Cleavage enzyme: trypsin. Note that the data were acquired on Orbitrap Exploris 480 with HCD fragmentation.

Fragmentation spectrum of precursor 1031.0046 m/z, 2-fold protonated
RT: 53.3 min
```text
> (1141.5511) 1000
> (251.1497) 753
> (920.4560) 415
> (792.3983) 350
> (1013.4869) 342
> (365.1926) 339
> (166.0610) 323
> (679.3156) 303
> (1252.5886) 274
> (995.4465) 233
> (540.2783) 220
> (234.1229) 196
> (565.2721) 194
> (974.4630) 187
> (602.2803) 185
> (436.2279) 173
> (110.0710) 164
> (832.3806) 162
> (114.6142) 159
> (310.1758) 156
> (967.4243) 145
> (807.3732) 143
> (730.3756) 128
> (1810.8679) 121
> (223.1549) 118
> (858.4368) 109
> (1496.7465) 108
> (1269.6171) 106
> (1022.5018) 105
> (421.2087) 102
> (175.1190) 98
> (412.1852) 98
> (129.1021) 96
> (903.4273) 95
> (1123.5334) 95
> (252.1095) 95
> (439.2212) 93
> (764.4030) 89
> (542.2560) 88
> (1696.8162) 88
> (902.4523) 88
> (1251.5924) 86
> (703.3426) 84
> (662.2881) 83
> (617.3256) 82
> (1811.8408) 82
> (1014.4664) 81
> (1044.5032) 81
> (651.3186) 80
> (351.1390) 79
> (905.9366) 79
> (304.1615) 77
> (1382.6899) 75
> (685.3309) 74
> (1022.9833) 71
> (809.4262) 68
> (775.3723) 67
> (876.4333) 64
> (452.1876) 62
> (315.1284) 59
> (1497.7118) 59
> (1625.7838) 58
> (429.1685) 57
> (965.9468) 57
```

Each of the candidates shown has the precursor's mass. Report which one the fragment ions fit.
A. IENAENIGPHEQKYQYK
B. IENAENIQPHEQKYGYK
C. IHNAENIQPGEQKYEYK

Candidate C. Number of matched b and y ions: 4 for A, 3 for B and 22 for C.

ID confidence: 99%
Fragment annotation: 110.0710 = imm. H; 129.1021 = y1-H2O; 223.1549 = a2; 251.1497 = b2; 252.1095 = int(HN); 310.1758 = y2; 315.1284 = int(NAE); 365.1926 = b3; 412.1852 = int(QPGE); 421.2087 = y3-H2O; 436.2279 = b4; 439.2212 = y3; 452.1876 = int(HNAE); 540.2783 = int(PGEQK); 565.2721 = b5; 602.2803 = y4; 651.3186 = a6; 662.2881 = b6-NH3; 679.3156 = b6; 703.3426 = int(PGEQKY); 730.3756 = y5; 764.4030 = a7; 775.3723 = b7-NH3; 792.3983 = b7; 858.4368 = y6; 902.4523 = b8-H2O; 903.4273 = b8-NH3; 905.9366 = y15++; 920.4560 = b8; 965.9468 = y16-NH3++; 974.4630 = y16++; 1022.5018 = parent-NH3++; 1044.5032 = y8; 1123.5334 = y9-H2O; 1141.5511 = y9; 1251.5924 = y10-H2O; 1252.5886 = y10-NH3; 1269.6171 = y10; 1382.6899 = y11; 1496.7465 = y12; 1625.7838 = y13; 1696.8162 = y14; 1810.8679 = y15